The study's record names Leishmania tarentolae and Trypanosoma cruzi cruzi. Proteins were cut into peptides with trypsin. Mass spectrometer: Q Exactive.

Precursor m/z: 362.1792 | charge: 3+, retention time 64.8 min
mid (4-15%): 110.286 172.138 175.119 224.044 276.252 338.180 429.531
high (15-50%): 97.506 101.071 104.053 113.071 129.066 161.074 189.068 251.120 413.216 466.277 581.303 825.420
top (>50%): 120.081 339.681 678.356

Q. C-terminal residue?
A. Arginine, symbol R.

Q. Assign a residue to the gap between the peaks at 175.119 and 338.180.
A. Difference 163.061, in line with tyrosine (Y) (residue mass 163.063).

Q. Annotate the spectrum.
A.
- y1 +R, 175.119
- y2 +Y, 338.180
- y3 +K, 466.277
- y4 +D, 581.303
- y5 +P, 678.356
- y5²⁺, 339.681
- y6 +F, 825.420
- y6²⁺, 413.216
- b2 +AG, 129.066
- a2, 101.071
- internal GM-CO, 161.074
- internal GM, 189.068
- imm M, 104.053
- imm F, 120.081

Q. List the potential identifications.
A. AGMFPDKYR
How sure: 0.99

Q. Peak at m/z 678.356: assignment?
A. The ion observed at m/z 678.356 is y5. It represents the last 5 residues (PDKYR), charge 1+.

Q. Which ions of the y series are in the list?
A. y1, y2, y3, y4, y5 and y6.

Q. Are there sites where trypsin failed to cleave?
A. The enzyme failed to cut after K7, giving a count of 1.

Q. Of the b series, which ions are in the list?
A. b2.